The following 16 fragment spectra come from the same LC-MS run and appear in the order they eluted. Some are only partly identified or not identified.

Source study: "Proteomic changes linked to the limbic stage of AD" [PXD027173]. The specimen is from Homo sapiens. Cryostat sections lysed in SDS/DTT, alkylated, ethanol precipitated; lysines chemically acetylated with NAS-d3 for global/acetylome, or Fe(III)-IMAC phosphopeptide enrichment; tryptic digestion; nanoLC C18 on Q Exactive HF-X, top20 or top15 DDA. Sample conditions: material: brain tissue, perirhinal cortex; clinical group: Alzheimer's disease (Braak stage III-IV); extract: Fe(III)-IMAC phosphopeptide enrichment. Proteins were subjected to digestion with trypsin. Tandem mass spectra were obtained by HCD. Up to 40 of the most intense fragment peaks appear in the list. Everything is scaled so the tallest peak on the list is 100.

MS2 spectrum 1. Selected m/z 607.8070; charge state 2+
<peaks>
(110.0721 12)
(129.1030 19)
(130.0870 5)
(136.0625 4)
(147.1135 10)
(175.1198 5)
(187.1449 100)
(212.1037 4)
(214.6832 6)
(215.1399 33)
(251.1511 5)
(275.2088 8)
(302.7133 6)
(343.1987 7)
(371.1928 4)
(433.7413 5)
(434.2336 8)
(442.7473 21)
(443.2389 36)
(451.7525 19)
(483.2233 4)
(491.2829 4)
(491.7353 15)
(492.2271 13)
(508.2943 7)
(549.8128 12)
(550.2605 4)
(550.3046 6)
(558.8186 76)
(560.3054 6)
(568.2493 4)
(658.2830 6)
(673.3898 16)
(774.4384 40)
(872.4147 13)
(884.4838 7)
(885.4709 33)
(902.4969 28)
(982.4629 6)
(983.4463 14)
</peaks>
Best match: TLQTLS(+79.97)SEKK, probability 0.85; alternatively TLQTLSS(+79.97)EKK, probability 0.15
Calculated mass: 1213.5955 Da
Intensity explained: 70%
Bonds covered: 6 of 9
Source protein: Serine/threonine-protein kinase DCLK1 (DCLK1, O15075)
Fragment annotation, assuming the first: 129.1030 y1-H2O, 130.0870 y1-NH3, 147.1135 y1, 187.1449 a2, 215.1399 b2, 275.2088 y2, 343.1987 b3, 451.7525 y8-H3PO4^2+, 491.2829 y4, 491.7353 y8-H2O^2+, 492.2271 y8-NH3^2+, 508.2943 y9-H3PO4^2+, 558.8186 p-H3PO4^2+, 560.3054 y5-H3PO4, 658.2830 y5, 673.3898 y6-H3PO4, 774.4384 y7-H3PO4, 872.4147 y7, 902.4969 y8-H3PO4, 982.4629 y8-H2O, 983.4463 y8-NH3

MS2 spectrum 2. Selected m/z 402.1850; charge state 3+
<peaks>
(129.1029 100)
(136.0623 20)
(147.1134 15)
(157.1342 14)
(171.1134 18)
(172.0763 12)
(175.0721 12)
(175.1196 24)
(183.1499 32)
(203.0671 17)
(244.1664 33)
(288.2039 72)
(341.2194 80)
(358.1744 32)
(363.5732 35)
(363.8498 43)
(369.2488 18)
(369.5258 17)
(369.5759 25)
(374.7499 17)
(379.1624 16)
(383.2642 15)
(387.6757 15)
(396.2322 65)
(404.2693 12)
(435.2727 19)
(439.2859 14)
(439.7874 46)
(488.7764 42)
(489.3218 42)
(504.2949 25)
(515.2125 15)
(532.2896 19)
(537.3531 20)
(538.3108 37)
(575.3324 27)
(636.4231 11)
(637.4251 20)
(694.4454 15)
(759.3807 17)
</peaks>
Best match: KSDSNAS(+79.97)FLR, probability 0.98
Calculated mass: 1203.5285 Da
Intensity explained: 18%
Bonds covered: 3 of 9
Source protein: Ankyrin-2 (ANK2, Q01484)
Fragment annotation: 175.1196 y1, 288.2039 y2, 369.5258 p-H3PO4^3+, 435.2727 y3, 504.2949 y4-H3PO4, 515.2125 b5-NH3, 575.3324 y5-H3PO4

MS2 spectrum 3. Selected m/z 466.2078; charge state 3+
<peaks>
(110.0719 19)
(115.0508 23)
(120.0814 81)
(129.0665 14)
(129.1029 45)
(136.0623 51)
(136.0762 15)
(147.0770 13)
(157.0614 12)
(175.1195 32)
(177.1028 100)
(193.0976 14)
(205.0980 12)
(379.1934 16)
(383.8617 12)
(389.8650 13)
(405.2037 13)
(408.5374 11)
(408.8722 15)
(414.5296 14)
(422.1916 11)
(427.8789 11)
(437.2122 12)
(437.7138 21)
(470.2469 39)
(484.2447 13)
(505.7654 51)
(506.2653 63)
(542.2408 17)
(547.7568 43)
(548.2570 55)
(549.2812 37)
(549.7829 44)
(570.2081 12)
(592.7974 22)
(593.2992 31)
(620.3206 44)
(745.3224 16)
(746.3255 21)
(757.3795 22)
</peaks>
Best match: GGSSAS(+79.97)LHNSLMR, probability 0.98
Calculated mass: 1395.5966 Da
Intensity explained: 40%
Bonds covered: 4 of 12
Source protein: Sodium/potassium/calcium exchanger 2 (SLC24A2, Q9UI40)
Fragment annotation: 110.0719 imm. H, 115.0508 b2, 175.1195 y1, 379.1934 y6^2+, 470.2469 y8-H3PO4^2+, 505.7654 y9-H3PO4^2+, 506.2653 y9-H3PO4^2+ iso1, 549.2812 y10-H3PO4^2+, 549.7829 y10-H3PO4^2+ iso1, 592.7974 y11-H3PO4^2+, 593.2992 y11-H3PO4^2+ iso1, 620.3206 y5, 757.3795 y6

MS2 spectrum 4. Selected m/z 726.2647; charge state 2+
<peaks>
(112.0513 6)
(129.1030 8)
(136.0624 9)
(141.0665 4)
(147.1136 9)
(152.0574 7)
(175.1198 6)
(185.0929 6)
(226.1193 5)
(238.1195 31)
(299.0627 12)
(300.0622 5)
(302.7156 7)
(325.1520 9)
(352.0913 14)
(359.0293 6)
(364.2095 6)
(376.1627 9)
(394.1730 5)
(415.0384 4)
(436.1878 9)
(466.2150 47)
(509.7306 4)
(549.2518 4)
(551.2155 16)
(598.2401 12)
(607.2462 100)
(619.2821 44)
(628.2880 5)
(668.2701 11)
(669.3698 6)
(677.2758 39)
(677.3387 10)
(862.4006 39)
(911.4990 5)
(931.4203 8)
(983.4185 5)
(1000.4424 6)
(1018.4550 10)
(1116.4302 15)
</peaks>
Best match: S(+79.97)APSS(+79.97)PTLDC(+57.02)EK, probability 0.99
Calculated mass: 1450.5088 Da
Intensity explained: 68%
Bonds covered: 6 of 11
Source protein: Nuclear distribution protein nudE-like 1 (NDEL1, Q9GZM8)
Fragment annotation: 129.1030 y1-H2O, 141.0665 b2-H3PO4, 147.1136 y1, 185.0929 int. PS, 238.1195 b3-H3PO4, 325.1520 b4-H3PO4, 352.0913 int. PSS(+79.97), 436.1878 y3, 466.2150 y8-H3PO4^2+, 509.7306 y9-H3PO4^2+, 551.2155 y4, 598.2401 y10-H2O^2+, 607.2462 y10^2+, 677.2758 p-H3PO4^2+, 862.4006 y7, 931.4203 y8-H3PO4, 1018.4550 y9-H3PO4, 1116.4302 y9

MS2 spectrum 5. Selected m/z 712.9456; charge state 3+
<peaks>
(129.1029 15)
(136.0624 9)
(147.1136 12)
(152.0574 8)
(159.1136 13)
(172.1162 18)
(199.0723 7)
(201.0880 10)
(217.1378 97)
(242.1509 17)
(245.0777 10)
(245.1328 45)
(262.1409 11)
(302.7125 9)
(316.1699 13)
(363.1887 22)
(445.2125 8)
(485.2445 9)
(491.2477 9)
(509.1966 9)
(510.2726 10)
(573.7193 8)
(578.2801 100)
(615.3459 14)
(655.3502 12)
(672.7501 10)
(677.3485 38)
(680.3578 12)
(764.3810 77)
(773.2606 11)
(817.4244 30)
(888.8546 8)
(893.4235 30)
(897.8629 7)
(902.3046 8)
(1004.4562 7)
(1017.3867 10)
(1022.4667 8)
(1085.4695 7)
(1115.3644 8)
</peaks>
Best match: MLAESDES(+79.97)GDEESVSQTDK, probability 0.70; alternatively MLAES(+79.97)DESGDEESVSQTDK, probability 0.30
Source protein: Oxysterol-binding protein 1 (OSBP, P22059)
Fragment annotation, assuming the first: 129.1029 y1-H2O, 147.1136 y1, 201.0880 int. AE, 217.1378 a2, 245.0777 int. DE, 245.1328 b2, 262.1409 y2, 316.1699 b3, 363.1887 y3, 445.2125 b4, 491.2477 y4, 578.2801 y5, 672.7501 y12-NH3^2+, 677.3485 y6, 764.3810 y7, 893.4235 y8, 897.8629 y17-H3PO4^2+, 1004.4562 y9-H2O, 1017.3867 b10-H3PO4, 1022.4667 y9, 1115.3644 b10

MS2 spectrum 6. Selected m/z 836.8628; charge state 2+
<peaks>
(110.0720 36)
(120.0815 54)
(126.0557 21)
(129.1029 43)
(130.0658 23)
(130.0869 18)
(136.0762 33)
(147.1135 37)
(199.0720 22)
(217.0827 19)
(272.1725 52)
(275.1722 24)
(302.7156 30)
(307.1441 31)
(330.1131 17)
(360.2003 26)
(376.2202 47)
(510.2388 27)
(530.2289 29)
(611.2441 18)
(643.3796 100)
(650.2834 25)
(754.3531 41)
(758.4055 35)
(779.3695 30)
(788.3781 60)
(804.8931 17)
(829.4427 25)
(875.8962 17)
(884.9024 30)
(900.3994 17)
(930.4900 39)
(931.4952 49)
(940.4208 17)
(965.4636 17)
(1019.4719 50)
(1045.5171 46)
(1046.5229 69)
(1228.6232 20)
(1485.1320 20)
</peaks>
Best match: MSES(+79.97)LDTADPAVTGAK, probability 0.60; alternatively MS(+79.97)ESLDTADPAVTGAK, probability 0.40
Source protein: Ras-related protein Rab-3A (RAB3A, P20336)
Fragment annotation, assuming the first: 129.1029 y1-H2O, 130.0869 y1-NH3, 147.1135 y1, 275.1722 y3, 330.1131 b3-H2O, 376.2202 y4, 530.2289 b5-H3PO4, 643.3796 y7, 758.4055 y8, 829.4427 y9, 930.4900 y10, 1045.5171 y11

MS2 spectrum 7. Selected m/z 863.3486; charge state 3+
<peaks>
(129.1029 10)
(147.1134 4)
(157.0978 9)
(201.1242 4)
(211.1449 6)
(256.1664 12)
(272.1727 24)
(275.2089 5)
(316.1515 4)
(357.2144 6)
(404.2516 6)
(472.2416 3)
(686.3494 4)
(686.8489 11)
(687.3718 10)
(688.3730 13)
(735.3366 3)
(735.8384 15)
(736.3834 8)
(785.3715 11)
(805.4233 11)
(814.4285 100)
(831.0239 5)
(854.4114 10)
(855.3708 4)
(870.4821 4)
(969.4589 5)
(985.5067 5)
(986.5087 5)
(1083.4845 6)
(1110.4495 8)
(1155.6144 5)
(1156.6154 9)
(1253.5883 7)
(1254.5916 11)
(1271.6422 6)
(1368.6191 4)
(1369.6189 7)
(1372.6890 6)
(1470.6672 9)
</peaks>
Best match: C(+57.02)HEFVTFSC(+57.02)PGADKGPDT(+79.97)DDPR, probability 0.45; alternatively C(+57.02)HEFVTFS(+79.97)C(+57.02)PGADKGPDTDDPR, probability 0.15; alternatively another sequence or form, probability 0.40
Fragment annotation, assuming the first: 272.1727 y2

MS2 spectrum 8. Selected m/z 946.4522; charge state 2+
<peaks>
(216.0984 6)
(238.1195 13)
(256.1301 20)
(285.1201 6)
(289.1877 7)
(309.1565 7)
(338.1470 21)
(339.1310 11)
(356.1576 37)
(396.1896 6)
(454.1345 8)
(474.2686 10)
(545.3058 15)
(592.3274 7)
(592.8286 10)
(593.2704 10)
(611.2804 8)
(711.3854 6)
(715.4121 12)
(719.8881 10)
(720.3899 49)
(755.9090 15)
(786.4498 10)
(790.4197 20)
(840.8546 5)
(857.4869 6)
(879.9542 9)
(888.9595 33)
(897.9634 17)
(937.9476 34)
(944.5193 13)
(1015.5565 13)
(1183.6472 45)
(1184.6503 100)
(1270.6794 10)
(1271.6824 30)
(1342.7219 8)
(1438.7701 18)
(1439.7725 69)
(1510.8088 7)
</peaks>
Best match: QSS(+79.97)APASPAASAAGLAGQAAK, probability 0.85; alternatively QS(+79.97)SAPASPAASAAGLAGQAAK, probability 0.10
Calculated mass: 1890.8837 Da
Intensity explained: 41%
Bonds covered: 12 of 20
Fragment annotation, assuming the first: 216.0984 b2, 238.1195 int. PAS-H2O, 256.1301 int. PAS, 285.1201 b3-H3PO4, 289.1877 y3, 356.1576 b4-H3PO4, 454.1345 b4, 474.2686 y5, 545.3058 y6, 592.3274 y14^2+, 611.2804 b7-H3PO4, 715.4121 y8, 719.8881 y17^2+, 786.4498 y9, 857.4869 y10, 937.9476 p-NH3^2+, 944.5193 y11, 1015.5565 y12, 1183.6472 y14, 1270.6794 y15, 1438.7701 y17

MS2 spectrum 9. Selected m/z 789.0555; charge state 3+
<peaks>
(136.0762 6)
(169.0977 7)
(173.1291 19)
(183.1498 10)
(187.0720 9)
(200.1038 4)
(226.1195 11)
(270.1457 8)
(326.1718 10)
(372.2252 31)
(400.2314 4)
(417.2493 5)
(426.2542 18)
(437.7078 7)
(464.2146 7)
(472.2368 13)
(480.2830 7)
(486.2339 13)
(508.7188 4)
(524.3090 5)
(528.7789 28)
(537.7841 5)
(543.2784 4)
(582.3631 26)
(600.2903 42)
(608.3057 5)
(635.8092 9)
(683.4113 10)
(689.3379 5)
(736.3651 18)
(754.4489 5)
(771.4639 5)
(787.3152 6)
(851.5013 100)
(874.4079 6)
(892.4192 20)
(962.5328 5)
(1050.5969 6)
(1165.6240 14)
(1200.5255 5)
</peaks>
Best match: TPGPPSAQSS(+79.97)PIDAQPATPLPQK, probability 0.70; alternatively TPGPPSAQS(+79.97)SPIDAQPATPLPQK, probability 0.20
Source protein: Synaptojanin-1 (SYNJ1, O43426)
Fragment annotation, assuming the first: 169.0977 int. PA, 187.0720 int. DA, 200.1038 int. AQ, 226.1195 int. QP, 270.1457 int. PAT, 326.1718 int. PID, 372.2252 y3, 417.2493 y8-H2O^2+, 426.2542 y8^2+, 480.2830 int. PATPL, 582.3631 y5, 608.3057 b7, 683.4113 y6, 736.3651 b8, 754.4489 y7, 851.5013 y8, 892.4192 b10-H3PO4, 962.5328 y9-NH3, 1050.5969 y10, 1165.6240 y11, 1200.5255 b12

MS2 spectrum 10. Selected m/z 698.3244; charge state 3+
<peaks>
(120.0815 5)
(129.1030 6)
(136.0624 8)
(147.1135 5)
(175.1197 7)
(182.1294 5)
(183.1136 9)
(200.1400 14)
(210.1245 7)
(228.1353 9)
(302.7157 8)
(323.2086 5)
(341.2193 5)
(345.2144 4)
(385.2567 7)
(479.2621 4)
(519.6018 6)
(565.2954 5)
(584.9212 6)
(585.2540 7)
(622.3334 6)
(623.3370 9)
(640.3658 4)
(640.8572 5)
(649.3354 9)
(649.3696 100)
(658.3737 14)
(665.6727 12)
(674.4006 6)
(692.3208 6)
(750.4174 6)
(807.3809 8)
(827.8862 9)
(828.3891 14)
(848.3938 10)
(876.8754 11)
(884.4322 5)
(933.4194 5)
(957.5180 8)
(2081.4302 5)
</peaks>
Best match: QVLPPGTSHFT(+79.97)PPQT(+79.97)PTK, probability 0.65; alternatively QVLPPGTS(+79.97)HFTPPQT(+79.97)PTK, probability 0.15; alternatively QVLPPGT(+79.97)SHFTPPQT(+79.97)PTK, probability 0.05
Source protein: Caskin-1 (CASKIN1, Q8WXD9)
Fragment annotation, assuming the first: 120.0815 imm. F, 129.1030 y1-H2O, 147.1135 y1, 200.1400 a2, 210.1245 b2-H2O, 228.1353 b2, 323.2086 b3-H2O, 341.2193 b3, 345.2144 y3, 584.9212 y15^3+, 585.2540 y15^3+ iso1, 692.3208 p-H2O^3+, 750.4174 y7-H3PO4, 827.8862 y15-H3PO4^2+, 828.3891 y15-H3PO4^2+ iso1, 848.3938 y7, 876.8754 y15^2+, 884.4322 y16-H3PO4^2+, 933.4194 y16^2+

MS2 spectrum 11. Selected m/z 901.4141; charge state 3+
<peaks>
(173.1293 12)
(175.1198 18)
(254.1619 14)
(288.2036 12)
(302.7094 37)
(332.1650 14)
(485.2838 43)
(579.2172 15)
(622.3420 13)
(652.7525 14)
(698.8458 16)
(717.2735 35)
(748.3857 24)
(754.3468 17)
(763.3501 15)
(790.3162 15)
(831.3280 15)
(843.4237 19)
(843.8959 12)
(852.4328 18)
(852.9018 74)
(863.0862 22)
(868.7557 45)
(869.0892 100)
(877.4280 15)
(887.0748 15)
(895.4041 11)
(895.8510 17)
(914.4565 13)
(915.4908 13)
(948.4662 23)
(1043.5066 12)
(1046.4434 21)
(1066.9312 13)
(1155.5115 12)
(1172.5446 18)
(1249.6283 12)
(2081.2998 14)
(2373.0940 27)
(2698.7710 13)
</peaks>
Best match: TPSELHNDNFSLSTIAEGS(+79.97)HPNVR, probability 0.90
Calculated mass: 2701.2133 Da
Intensity explained: 41%
Bonds covered: 5 of 23
Source protein: Chondroitin sulfate proteoglycan 5 (CSPG5, O95196)
Fragment annotation: 175.1198 y1, 485.2838 y4, 622.3420 y5, 748.3857 y7-H3PO4, 763.3501 b14-H2O^2+, 868.7557 p-H3PO4^3+, 869.0892 p-H3PO4^3+ iso1, 877.4280 y8-H3PO4, 895.4041 p-H2O^3+, 948.4662 y9-H3PO4, 1046.4434 y9, 1155.5115 b10, 1249.6283 y12-H3PO4

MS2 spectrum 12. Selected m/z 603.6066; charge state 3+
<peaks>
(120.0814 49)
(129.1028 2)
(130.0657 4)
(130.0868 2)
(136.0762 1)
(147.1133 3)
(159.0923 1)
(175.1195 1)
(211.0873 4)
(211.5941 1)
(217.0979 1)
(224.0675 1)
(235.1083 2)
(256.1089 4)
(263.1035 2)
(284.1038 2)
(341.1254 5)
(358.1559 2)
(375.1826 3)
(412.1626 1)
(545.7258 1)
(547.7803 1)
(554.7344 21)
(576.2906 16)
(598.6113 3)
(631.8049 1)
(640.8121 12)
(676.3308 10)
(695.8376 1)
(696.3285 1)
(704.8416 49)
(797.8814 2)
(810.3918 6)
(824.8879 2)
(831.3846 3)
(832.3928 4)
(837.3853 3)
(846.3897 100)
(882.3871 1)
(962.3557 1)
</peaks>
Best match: FDLYDVDSKS(+79.97)PDLSK, probability 0.40; alternatively FDLYDVDSKSPDLS(+79.97)K, probability 0.10; alternatively FDLYDVDS(+79.97)KSPDLSK, probability 0.05; alternatively another sequence or form, probability 0.45
Fragment annotation, assuming the first: 120.0814 imm. F, 129.1028 y1-H2O, 130.0868 y1-NH3, 136.0762 imm. Y, 147.1133 y1, 235.1083 a2, 263.1035 b2, 831.3846 y14^2+, 837.3853 y7-NH3

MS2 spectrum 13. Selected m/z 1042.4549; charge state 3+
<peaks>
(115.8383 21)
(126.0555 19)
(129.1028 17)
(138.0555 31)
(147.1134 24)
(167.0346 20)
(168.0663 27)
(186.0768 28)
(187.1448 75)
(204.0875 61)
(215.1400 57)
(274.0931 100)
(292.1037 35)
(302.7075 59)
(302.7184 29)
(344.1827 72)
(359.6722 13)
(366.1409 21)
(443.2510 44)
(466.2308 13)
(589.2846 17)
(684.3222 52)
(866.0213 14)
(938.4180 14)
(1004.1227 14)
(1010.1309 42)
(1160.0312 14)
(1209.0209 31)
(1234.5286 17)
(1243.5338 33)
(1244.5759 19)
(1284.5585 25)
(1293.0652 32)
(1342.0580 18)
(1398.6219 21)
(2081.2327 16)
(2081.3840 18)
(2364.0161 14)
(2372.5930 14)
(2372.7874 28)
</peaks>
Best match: TLEVVS(+79.97)PSQSVTGSAGHTPYYQS(+79.97)PTDEK, probability 0.65; alternatively TLEVVS(+79.97)PSQSVTGSAGHT(+79.97)PYYQSPTDEK, probability 0.10; alternatively another sequence or form, probability 0.25
Fragment annotation, assuming the first: 129.1028 y1-H2O, 147.1134 y1, 187.1448 a2, 215.1400 b2, 344.1827 b3, 366.1409 int. VVS(+79.97), 443.2510 b4, 589.2846 y5, 1160.0312 y22-H3PO4^2+, 1209.0209 y22^2+, 1243.5338 y23-H3PO4^2+, 1293.0652 y24-H3PO4^2+, 1342.0580 y24^2+

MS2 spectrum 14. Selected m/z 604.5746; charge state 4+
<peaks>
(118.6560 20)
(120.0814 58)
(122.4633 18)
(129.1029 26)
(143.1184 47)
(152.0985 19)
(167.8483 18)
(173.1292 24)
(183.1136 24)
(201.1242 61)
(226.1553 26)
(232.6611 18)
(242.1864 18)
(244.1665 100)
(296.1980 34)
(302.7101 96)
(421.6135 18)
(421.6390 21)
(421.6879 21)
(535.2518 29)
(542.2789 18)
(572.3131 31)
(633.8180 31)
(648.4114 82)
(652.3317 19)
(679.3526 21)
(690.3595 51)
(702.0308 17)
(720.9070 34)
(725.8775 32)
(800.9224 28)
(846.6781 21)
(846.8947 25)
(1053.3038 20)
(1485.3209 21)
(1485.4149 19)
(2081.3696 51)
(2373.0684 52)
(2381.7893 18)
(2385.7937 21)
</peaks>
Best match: VTIPPPSSSVAISNHVT(+79.97)PPPIPK, probability 0.75; alternatively VTIPPPSSSVAIS(+79.97)NHVTPPPIPK, probability 0.10
Source protein: Adaptin ear-binding coat-associated protein 1 (NECAP1, Q8NC96)
Fragment annotation, assuming the first: 129.1029 y1-H2O, 173.1292 a2, 183.1136 b2-H2O, 201.1242 b2, 226.1553 y2-H2O, 244.1665 y2, 296.1980 b3-H2O, 633.8180 y11^2+, 648.4114 y6, 690.3595 y12^2+, 725.8775 y13^2+

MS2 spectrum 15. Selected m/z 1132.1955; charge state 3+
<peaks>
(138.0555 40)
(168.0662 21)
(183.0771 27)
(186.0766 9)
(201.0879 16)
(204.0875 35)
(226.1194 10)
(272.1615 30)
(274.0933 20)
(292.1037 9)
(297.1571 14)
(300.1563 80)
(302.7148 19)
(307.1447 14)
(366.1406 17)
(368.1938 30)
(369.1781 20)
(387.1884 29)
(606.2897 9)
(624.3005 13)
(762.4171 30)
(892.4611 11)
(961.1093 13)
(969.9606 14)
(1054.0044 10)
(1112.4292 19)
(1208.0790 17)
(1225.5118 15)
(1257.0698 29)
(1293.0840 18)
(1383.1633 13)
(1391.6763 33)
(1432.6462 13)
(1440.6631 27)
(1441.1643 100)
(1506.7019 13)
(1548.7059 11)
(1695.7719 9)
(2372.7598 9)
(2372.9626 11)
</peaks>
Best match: (+42.01)-SAVSQPQAAPSPLEKS(+79.97)PSTAILC(+57.02)NTC(+57.02)GNVC(+57.02)K, probability 0.45; alternatively (+42.01)-SAVSQPQAAPS(+79.97)PLEKSPSTAILC(+57.02)NTC(+57.02)GNVC(+57.02)K, probability 0.25; alternatively (+42.01)-SAVSQPQAAPSPLEKSPS(+79.97)TAILC(+57.02)NTC(+57.02)GNVC(+57.02)K, probability 0.10; alternatively (+42.01)-SAVSQPQAAPSPLEKSPST(+79.97)AILC(+57.02)NTC(+57.02)GNVC(+57.02)K, probability 0.10
Source protein: Actin-binding LIM protein 2 (ABLIM2, Q6H8Q1)
Fragment annotation, assuming the first: 183.0771 b2-H2O, 201.0879 b2, 226.1194 int. QP, 272.1615 a3, 297.1571 int. PQA, 300.1563 b3, 307.1447 y2, 368.1938 int. PQAA, 369.1781 b4-H2O, 387.1884 b4, 1112.4292 y9, 1208.0790 y22-H3PO4^2+, 1225.5118 y10, 1257.0698 y22^2+, 1391.6763 y26-H3PO4^2+, 1440.6631 y26^2+

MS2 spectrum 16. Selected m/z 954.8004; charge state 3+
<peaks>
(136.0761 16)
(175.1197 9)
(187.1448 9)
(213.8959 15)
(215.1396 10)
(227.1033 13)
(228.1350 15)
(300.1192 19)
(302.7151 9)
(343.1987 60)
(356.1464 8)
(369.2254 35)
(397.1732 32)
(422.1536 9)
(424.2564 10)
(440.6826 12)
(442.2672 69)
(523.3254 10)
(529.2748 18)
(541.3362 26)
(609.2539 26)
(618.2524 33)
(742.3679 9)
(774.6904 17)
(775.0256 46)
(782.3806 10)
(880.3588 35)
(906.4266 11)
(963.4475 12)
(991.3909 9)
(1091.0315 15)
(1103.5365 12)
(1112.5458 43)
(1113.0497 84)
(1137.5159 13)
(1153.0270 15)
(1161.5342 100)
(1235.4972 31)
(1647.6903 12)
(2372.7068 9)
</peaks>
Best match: TLQVVPPSDPDPLLASWHGGTGTS(+79.97)PPR, probability 0.45; alternatively TLQVVPPSDPDPLLAS(+79.97)WHGGTGTSPPR, probability 0.30; alternatively TLQVVPPSDPDPLLASWHGGTGT(+79.97)SPPR, probability 0.05; alternatively TLQVVPPSDPDPLLASWHGGT(+79.97)GTSPPR, probability 0.05
Source protein: Apical junction component 1 homolog (AJM1, C9J069)
Fragment annotation, assuming the first: 175.1197 y1, 187.1448 a2, 215.1396 b2, 228.1350 int. QV, 300.1192 int. PSD, 343.1987 b3, 369.2254 y3, 397.1732 int. PPSD, 424.2564 b4-H2O, 442.2672 b4, 523.3254 b5-H2O, 541.3362 b5, 609.2539 int. PPSDPD, 963.4475 y18^2+, 1112.5458 y22-H3PO4^2+, 1113.0497 y22-H3PO4^2+ iso1, 1153.0270 y22-NH3^2+, 1161.5342 y22^2+